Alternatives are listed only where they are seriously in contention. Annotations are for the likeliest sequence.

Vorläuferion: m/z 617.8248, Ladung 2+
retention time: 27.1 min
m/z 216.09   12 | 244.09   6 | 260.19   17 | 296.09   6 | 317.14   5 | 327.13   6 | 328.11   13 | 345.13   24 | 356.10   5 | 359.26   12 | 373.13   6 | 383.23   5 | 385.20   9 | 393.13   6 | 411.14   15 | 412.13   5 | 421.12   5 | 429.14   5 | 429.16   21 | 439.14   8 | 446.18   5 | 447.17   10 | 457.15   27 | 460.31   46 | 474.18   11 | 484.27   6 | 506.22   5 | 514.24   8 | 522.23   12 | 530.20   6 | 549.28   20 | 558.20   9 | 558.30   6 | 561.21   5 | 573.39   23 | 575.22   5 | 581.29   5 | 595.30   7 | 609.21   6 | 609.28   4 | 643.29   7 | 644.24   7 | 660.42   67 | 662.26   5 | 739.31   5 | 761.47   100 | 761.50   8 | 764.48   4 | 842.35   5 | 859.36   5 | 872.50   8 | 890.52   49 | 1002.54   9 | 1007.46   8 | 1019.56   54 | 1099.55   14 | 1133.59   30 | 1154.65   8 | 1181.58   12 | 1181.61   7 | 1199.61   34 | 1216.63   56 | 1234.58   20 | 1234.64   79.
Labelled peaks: y2 at 260.19 | y3 at 359.26 | y4 at 460.31 | y5 at 573.39 | y6 at 660.42 | y7 at 761.47 | y8 at 890.52 | y9 at 1019.56 | y10 at 1133.59 | b2 at 216.09 | b3 at 345.13 | b4 at 474.18 | b5 at 575.22 | b6 at 662.26 | y8-18 at 872.50 | y9-17 at 1002.54 | y10-18^2 at 558.30 | b3-18 at 327.13 | b3-17 at 328.11 | b4-17 at 457.15 | b5-17 at 558.20 | b6-18 at 644.24 | b8-17 at 859.36 | a3 at 317.14 | a4 at 446.18 | parent at 1234.64
Matches:
  TNEETSLTVLK, 99%
Mods: none
Formula: C52H91N13O21
Calculated monoisotopic mass: 1233.6452 Da
Precursor mass error: -8.3 ppm
Matched intensity: 62%

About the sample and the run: Proteins were subjected to digestion with trypsin.